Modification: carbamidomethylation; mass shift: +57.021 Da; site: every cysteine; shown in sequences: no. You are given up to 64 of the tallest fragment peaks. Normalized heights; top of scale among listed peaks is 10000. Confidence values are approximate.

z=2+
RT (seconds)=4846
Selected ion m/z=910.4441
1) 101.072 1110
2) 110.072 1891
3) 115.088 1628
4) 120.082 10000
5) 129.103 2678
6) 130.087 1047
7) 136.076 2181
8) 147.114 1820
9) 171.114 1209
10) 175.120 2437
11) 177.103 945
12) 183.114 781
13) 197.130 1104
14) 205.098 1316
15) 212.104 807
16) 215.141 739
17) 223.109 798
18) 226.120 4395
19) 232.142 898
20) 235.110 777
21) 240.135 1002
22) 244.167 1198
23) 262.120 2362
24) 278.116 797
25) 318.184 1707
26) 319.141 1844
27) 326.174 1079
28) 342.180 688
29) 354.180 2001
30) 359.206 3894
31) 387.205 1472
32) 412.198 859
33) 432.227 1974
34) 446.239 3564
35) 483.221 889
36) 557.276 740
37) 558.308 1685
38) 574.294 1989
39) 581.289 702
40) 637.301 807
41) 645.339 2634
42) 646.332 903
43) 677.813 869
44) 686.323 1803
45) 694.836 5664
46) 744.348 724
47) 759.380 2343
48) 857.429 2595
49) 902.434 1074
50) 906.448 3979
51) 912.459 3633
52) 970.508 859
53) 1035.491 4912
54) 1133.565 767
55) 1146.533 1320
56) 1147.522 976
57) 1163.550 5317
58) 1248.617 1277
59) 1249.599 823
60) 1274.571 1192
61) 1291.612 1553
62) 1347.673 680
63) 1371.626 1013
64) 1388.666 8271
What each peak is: imm(F) (120.08), y12+ (1388.67), y12++ (694.84), y10+ (1163.55), y9+ (1035.49), int(PQ) (226.12), y8+ (906.45), y3+ (359.21), y4+ (446.24), y6+ (645.34), y1+ (175.12), int(FN) (262.12), y7+ (759.38), int(PQQ) (354.18), y5+ (574.29), b4+ (432.23), int(GFN) (319.14), y12-NH3++ (686.32), b3+ (318.18), y11+ (1291.61), y10-NH3+ (1146.53), int(GF) (205.10), b2+ (171.11), imm(Q) (101.07), y12-NH3+ (1371.63), int(GF-CO) (177.10), int(PQQE) (483.22), int(NP) (212.10), y11-H2O++ (637.30), y5-NH3+ (557.28), y3-NH3+ (342.18)
Peptide candidates:
#1 IGFNPQQEFNAQSPSR (confidence 0.99)
Mods: none
Theoretical neutral mass: 1818.8649 Da
Precursor mass error: +4.8 ppm
Explained intensity: 67%
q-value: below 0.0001
Taxon: Candida albicans
Observed mass: 1818.874 Da

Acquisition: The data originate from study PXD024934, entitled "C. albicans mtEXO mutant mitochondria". The specimen is from Candida albicans. The sample: material: isolated mitochondria; extract: FASP trypsin digest. Digest: trypsin. Mass spectrometer: LTQ Orbitrap Elite. Fragmentation method: HCD.